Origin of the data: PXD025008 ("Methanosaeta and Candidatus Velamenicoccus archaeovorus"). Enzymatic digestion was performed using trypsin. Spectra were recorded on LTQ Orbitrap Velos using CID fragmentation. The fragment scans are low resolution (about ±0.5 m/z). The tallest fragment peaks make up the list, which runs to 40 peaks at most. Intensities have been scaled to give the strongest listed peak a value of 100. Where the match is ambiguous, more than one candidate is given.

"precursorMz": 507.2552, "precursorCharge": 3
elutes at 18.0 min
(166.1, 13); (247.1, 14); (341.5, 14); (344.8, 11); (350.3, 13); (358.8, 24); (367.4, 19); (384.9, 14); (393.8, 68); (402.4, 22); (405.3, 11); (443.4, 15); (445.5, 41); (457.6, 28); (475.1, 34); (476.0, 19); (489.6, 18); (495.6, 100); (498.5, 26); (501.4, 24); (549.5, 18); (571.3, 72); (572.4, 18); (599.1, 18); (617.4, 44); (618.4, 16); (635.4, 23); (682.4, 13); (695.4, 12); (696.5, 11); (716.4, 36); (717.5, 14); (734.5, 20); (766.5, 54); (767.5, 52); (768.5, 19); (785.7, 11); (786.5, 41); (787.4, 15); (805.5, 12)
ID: EGHVVLVSQN(deam)GDHK
Estimated probability: 30%
Close rivals: another sequence or form (confidence 70%)
Neutral mass: 1518.744 Da
Marked peaks: 571.3 y5 | 350.3 y6 2+ +Q | 786.5 y7 +S | 393.8 y7 2+ | 443.4 y8 2+ +V | 549.5 y10 2+ +VL | 599.1 y11 2+ +V | 445.5 y12 3+ +H | 635.4 b6 | 734.5 b7 +V | 475.1 b9 2+ +SQ | 682.4 y6-NH3 | 405.3 b4-H2O | 617.4 b6-H2O | 358.8 b7-H2O 2+ | 402.4 b8-H2O 2+ | 501.4 precursor-H2O 3+ | 572.4 y5 iso1 | 618.4 b6-H2O iso1 | 787.4 y7 iso1